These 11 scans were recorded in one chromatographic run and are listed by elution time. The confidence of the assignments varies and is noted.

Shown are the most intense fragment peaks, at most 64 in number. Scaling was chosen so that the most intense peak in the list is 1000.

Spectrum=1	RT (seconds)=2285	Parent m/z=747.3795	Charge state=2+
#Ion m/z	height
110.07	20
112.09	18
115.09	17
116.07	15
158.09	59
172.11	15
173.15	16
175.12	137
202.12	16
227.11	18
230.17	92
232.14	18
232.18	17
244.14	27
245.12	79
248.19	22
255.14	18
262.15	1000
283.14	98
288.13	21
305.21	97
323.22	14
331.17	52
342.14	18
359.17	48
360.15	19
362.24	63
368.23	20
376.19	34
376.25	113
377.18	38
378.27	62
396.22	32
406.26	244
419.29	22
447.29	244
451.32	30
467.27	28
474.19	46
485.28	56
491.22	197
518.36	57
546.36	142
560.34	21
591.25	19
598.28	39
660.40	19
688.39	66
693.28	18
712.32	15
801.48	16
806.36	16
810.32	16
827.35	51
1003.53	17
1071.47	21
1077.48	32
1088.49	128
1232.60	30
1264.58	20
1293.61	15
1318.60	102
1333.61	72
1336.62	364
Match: (tmtpro)-TPGQLSDNN(deam)SR
Estimated confidence: 99%
Modified residues: a TMTpro tag on the N-terminus and deamidation on N9
Precursor error: +0.1 ppm
Neutral mass: 1492.744 Da
Residues the ladder does not order: P2-G3, S6-D7
Annotation: y2 = 262.15 | b1 = 406.26 | y4 = 491.22 | y1 = 175.12 | y10 = 1088.49 | PGQ internal = 283.14 | tag ion = 305.21 | y2-NH3 = 245.12 | b4 = 688.39 | a1 = 378.27 | y1-NH3 = 158.09 | y3-H2O = 359.17 | y4-NH3 = 474.19 | PGQLSD internal = 598.28 | y3 = 377.18 | PGQL internal = 396.22 | b9 = 1232.60 | y2-H2O = 244.14 | y10-NH3 = 1071.47 | b3 = 560.34 | y3-NH3 = 360.15 | a4 = 660.40 | y6 = 693.28 | R-NH3 immonium = 112.09 | b7 = 1003.53 | b5 = 801.48 | y7 = 806.36

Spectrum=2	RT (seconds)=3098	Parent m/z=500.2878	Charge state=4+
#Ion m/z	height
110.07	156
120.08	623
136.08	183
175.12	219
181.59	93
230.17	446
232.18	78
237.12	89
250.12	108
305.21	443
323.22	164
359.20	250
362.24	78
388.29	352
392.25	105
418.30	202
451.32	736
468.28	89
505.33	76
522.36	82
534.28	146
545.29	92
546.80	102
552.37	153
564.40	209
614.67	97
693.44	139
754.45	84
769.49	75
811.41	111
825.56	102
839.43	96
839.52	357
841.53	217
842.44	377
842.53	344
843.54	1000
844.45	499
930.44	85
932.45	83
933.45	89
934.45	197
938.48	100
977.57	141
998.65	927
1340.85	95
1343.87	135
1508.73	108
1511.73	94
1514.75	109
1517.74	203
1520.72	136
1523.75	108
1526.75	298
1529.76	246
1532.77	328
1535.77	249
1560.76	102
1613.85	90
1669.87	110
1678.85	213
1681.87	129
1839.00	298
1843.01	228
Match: (tmtpro)-K(tmtpro)GDSSAEELK(tmtpro) + a sodium ion in place of a proton (+21.982 Da) (site open)
Estimated confidence: 35%
Neutral mass: 1997.122 Da
Annotation: y1 = 451.32 | tag ion = 305.21 | y2 = 564.40 | y7^2 = 545.29

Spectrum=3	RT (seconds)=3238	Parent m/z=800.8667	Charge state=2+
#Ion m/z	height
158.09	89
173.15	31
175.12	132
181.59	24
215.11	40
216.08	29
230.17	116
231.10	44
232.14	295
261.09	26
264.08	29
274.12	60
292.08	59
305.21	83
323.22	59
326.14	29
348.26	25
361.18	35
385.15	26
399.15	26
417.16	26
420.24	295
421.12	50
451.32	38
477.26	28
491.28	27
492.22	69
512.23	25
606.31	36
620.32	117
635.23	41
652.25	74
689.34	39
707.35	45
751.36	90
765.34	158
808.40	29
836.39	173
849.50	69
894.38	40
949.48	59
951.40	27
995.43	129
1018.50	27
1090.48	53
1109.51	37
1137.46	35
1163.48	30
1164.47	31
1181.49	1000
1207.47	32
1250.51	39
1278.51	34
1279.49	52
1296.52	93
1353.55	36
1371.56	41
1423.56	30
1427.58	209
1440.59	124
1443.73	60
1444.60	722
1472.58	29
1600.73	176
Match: (tmtpro)-N(deam)GETELC(cam)MEGR
Estimated confidence: 99%
Modified residues: a TMTpro tag on the N-terminus, deamidation on N1 and carbamidomethylation on C7
Precursor error: -0.3 ppm
Neutral mass: 1599.719 Da
Residues the ladder does not order: none
Annotation: y10 = 1181.49 | b1 = 420.24 | y2 = 232.14 | precursor = 1600.73 | b5 = 836.39 | y6 = 765.34 | y1 = 175.12 | y8 = 995.43 | y1-NH3 = 158.09 | tag ion = 305.21 | y5 = 652.25 | y4 = 492.22 | LC(cam) internal = 274.12 | C(cam)M internal = 292.08 | b6 = 949.48 | C(cam)ME internal = 421.12 | b4 = 707.35 | ET internal = 231.10 | y5-NH3 = 635.23 | y7 = 894.38 | y2-NH3 = 215.11 | b4-H2O = 689.34 | b7 = 1109.51 | b3 = 606.31 | y3 = 361.18 | y10-NH3 = 1164.47 | y10-H2O = 1163.48 | C(cam)M-CO internal = 264.08 | a5 = 808.40 | b2 = 477.26 | ME internal = 261.09 | GETE internal = 417.16

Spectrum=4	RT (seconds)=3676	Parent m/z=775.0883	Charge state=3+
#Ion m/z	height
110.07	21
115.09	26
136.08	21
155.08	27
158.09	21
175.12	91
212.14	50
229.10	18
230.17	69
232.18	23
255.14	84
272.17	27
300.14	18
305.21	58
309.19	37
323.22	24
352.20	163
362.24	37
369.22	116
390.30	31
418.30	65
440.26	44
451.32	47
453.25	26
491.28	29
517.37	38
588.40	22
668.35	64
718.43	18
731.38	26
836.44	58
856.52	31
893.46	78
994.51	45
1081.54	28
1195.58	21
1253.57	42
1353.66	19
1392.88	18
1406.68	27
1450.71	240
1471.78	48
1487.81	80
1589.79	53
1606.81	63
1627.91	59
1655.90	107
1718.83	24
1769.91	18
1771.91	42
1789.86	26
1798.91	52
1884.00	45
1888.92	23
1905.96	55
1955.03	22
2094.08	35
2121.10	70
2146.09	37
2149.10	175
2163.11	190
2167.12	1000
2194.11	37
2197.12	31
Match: unassigned
Neutral mass: 2322.243 Da

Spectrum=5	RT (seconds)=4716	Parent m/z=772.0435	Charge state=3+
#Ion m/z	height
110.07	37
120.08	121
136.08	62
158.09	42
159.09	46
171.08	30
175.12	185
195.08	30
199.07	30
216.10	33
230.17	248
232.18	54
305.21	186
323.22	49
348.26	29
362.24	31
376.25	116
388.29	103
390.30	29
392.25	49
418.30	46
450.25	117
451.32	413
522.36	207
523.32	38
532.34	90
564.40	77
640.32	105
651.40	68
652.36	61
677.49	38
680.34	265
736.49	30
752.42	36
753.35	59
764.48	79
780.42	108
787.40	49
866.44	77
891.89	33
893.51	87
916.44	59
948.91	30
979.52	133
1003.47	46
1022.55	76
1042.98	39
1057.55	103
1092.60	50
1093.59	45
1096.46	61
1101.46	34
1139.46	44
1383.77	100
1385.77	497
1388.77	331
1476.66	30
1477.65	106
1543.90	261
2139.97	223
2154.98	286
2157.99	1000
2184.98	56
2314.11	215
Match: (tmtpro)-LNPTWNQPNQDTEAGFR + a sodium ion in place of a proton (+21.982 Da) (site open)
Estimated confidence: 40%
Neutral mass: 2313.109 Da
Annotation: y6 = 680.34 | precursor = 2314.11 | tag ion = 305.21 | y1 = 175.12 | F immonium = 120.08 | y4 = 450.25 | b2 = 532.34 | b1 = 418.30 | W immonium = 159.09 | y10-NH3 = 1139.46 | y1-NH3 = 158.09 | y15^2 = 891.89 | y16^2 = 948.91 | a1 = 390.30

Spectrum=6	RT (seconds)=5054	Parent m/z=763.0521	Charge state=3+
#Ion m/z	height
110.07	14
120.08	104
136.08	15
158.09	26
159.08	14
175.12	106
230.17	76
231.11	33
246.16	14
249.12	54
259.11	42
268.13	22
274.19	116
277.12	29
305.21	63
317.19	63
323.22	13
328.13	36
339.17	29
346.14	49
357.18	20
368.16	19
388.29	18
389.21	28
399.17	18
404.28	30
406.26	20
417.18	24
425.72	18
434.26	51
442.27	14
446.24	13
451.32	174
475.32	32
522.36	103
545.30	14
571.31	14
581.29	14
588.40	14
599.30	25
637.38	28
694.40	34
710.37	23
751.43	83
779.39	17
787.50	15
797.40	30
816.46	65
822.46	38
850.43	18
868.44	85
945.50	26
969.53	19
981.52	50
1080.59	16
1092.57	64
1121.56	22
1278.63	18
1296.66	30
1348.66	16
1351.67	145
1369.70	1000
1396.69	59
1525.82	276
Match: EFSAPSTPTGTLEFAGGDAK(tmtpro)
Estimated confidence: 90%
Modified residues: a TMTpro tag on K20
Precursor error: +0.2 ppm
Neutral mass: 2286.134 Da
Residues the ladder does not order: E1-F2, S3-E13
Annotation: y1 = 451.32 | F immonium = 120.08 | y2 = 522.36 | y5 = 751.43 | tag ion = 305.21 | a2 = 249.12 | b3-H2O = 346.14 | b2-H2O = 259.11 | y6 = 822.46 | y4 = 694.40 | b2 = 277.12 | y3 = 637.38 | PTGTLE internal = 599.30 | b4-H2O = 417.18 | APST internal = 357.18 | y7 = 969.53

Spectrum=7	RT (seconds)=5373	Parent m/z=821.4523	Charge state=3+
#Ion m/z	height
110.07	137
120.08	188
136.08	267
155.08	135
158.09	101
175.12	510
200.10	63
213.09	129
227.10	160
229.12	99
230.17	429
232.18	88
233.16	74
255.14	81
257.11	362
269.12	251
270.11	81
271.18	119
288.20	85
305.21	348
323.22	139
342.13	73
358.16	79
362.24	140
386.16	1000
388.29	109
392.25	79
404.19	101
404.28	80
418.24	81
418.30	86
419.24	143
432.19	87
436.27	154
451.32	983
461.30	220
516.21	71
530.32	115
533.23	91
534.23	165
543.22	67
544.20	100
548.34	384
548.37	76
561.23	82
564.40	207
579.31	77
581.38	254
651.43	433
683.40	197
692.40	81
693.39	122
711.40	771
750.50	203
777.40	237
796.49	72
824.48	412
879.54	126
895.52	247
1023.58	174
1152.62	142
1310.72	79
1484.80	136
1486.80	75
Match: (tmtpro)-GVSYIAQEPGNYEVSIK(tmtpro)
Estimated confidence: 99%
Modified residues: a TMTpro tag on the N-terminus and a TMTpro tag on K17
Precursor error: +0.0 ppm
Neutral mass: 2461.335 Da
Residues the ladder does not order: P9-Y12
Annotation: y1 = 451.32 | b4 = 711.40 | y3 = 651.43 | b5 = 824.48 | b3 = 548.34 | tag ion = 305.21 | Y immonium = 136.08 | PGN internal = 269.12 | b6 = 895.52 | b2 = 461.30 | y2 = 564.40 | y4 = 750.50 | a4 = 683.40 | b7 = 1023.58 | EP internal = 227.10 | b8 = 1152.62 | b1 = 362.24 | PG internal = 155.08 | y5 = 879.54 | b4-H2O = 693.39 | b3-H2O = 530.32 | EV internal = 229.12 | PGNY internal = 432.19 | PGNYE internal = 561.23 | y9 = 1310.72 | a5 = 796.49 | AQ internal = 200.10

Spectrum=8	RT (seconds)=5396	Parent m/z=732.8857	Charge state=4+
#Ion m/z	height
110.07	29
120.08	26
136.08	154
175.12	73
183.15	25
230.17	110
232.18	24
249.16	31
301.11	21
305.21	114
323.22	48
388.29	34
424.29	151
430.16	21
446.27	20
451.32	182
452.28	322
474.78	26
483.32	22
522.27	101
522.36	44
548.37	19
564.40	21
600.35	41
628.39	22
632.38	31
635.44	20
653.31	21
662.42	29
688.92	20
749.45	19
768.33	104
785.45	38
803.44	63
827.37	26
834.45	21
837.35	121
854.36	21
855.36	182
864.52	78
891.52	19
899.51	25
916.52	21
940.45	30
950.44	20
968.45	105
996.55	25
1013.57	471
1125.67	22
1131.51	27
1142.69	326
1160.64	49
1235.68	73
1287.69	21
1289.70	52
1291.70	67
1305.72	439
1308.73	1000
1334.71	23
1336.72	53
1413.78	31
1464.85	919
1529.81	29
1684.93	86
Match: (tmtpro)-GC(cam)MDSIYLN(deam)GQELPLNNK(tmtpro)PR
Estimated confidence: 98%
Modified residues: a TMTpro tag on the N-terminus, carbamidomethylation on C2, deamidation on N9 and a TMTpro tag on K18
Precursor error: +0.2 ppm
Neutral mass: 2927.514 Da
Residues the ladder does not order: G1-C2, G10-E12, P14-P19
Annotation: y7 = 1142.69 | b5 = 855.36 | Y immonium = 136.08 | b5-H2O = 837.35 | tag ion = 305.21 | b6 = 968.45 | b4 = 768.33 | b2 = 522.27 | y12 = 1684.93 | y1 = 175.12 | y11^2 = 785.45 | a6 = 940.45 | b7 = 1131.51 | a5 = 827.37 | y13^2 = 899.51 | y8^2 = 628.39 | y7-NH3 = 1125.67 | N(deam)GQ internal = 301.11 | b3 = 653.31 | N(deam)GQE internal = 430.16 | y12-NH3^2 = 834.45 | b6-H2O = 950.44

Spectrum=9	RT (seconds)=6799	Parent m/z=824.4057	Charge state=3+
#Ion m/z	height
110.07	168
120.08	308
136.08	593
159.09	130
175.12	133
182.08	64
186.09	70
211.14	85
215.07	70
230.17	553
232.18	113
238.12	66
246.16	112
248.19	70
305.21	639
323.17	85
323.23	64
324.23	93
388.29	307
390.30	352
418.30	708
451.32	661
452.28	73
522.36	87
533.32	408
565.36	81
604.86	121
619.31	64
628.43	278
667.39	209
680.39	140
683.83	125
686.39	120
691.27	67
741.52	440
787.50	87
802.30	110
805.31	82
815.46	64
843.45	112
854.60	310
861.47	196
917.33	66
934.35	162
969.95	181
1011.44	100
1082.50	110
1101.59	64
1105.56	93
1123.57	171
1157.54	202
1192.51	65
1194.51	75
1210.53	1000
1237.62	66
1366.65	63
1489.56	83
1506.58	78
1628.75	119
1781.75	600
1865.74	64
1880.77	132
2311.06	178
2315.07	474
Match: (tmtpro)-IDFYFDENPYFENK(tmtpro) with a sodium ion in place of a proton (+21.982 Da); the site is not settled
Estimated confidence: 90%
Neutral mass: 2470.195 Da
Annotation: b1 = 418.30 | y1 = 451.32 | tag ion = 305.21 | Y immonium = 136.08 | b2 = 533.32 | a1 = 390.30 | F immonium = 120.08 | y12^2 = 969.95 | y6 = 1123.57 | b3 = 680.39 | y8^2 = 683.83 | y10 = 1628.75 | b4 = 843.45 | b6 = 1105.56 | y2 = 565.36 | y7 = 1237.62 | y7^2 = 619.31 | a4 = 815.46 | y8 = 1366.65

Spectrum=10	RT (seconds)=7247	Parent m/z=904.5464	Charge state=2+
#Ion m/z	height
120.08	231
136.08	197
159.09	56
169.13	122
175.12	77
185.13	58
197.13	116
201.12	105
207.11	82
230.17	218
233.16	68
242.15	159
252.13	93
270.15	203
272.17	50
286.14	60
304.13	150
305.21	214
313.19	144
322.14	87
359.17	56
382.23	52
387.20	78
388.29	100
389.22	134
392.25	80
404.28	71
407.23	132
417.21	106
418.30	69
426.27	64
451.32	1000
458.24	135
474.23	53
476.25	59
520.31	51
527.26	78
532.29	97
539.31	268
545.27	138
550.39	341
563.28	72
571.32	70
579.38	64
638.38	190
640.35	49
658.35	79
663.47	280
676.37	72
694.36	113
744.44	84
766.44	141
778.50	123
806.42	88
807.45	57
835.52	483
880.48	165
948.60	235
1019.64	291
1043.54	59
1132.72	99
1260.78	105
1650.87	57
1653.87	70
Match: LSSFIGAIAIGDLVK(tmtpro)
Estimated confidence: 99%
Modified residues: a TMTpro tag on K15
Precursor error: +0.1 ppm
Neutral mass: 1807.078 Da
Residues the ladder does not order: L1-S2, S3-I5, G6-A7
Annotation: y1 = 451.32 | y5 = 835.52 | y2 = 550.39 | y7 = 1019.64 | y3 = 663.47 | y6 = 948.60 | F immonium = 120.08 | tag ion = 305.21 | b3-H2O = 270.15 | IGA internal = 242.15 | SSF-H2O internal = 304.13 | GAIA internal = 313.19 | FIGA internal = 389.22 | y4 = 778.50 | b4-H2O = 417.21 | b2 = 201.12 | y10 = 1260.78 | y8 = 1132.72 | SSF internal = 322.14 | b7-H2O = 658.35 | b7 = 676.37 | IGD internal = 286.14 | AI internal = 185.13

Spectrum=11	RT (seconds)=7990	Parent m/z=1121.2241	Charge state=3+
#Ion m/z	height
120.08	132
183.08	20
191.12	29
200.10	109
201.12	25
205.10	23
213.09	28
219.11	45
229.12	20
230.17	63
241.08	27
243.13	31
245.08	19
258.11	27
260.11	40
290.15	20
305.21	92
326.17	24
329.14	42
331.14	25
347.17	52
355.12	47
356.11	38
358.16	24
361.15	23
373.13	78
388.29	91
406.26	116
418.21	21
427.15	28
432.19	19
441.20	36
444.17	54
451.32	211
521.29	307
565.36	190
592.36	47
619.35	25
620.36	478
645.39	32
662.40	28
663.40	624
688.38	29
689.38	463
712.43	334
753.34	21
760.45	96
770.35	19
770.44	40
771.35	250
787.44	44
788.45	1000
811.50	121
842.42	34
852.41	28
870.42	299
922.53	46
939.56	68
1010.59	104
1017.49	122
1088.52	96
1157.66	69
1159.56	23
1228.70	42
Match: (tmtpro)-TDVC(triox)VFAAQEDLETMQAFAQVFNK(tmtpro)
Estimated confidence: 90%
Modified residues: a TMTpro tag on the N-terminus, trioxidation on C4 and a TMTpro tag on K24
Precursor error: +0.0 ppm
Neutral mass: 3360.650 Da
Residues the ladder does not order: Q9-Q16
Annotation: b3 = 620.36 | y3 = 712.43 | b2 = 521.29 | b5 = 870.42 | b4 = 771.35 | y1 = 451.32 | y2 = 565.36 | F immonium = 120.08 | b6 = 1017.49 | y4 = 811.50 | b1 = 406.26 | AQ internal = 200.10 | y6 = 1010.59 | b7 = 1088.52 | tag ion = 305.21 | QED internal = 373.13 | y7 = 1157.66 | y5 = 939.56 | AQED internal = 444.17 | QAF internal = 347.17 | QED-H2O internal = 355.12 | a3 = 592.36 | y5-NH3 = 922.53 | FA internal = 219.11 | AQE internal = 329.14 | y8 = 1228.70 | MQ internal = 260.11 | a5 = 842.42 | LE internal = 243.13 | FA-CO internal = 191.12 | b5-H2O = 852.41 | QE internal = 258.11 | DL-CO internal = 201.12 | MQA internal = 331.14 | EDL internal = 358.16 | TMQ internal = 361.15 | b8 = 1159.56 | FAAQ internal = 418.21 | b4-H2O = 753.34 | FAA internal = 290.15 | DL internal = 229.12 | ED internal = 245.08 | TMQA internal = 432.19

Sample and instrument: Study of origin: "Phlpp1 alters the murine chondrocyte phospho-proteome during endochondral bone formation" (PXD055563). Material from Mus musculus was analysed. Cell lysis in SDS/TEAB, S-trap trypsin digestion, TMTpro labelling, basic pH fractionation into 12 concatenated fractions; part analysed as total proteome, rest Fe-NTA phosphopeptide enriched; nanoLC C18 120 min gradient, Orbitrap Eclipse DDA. Recorded for this sample: material: chondrocytes; extract: total protein (unenriched); fraction: 04. The proteins had been digested by trypsin.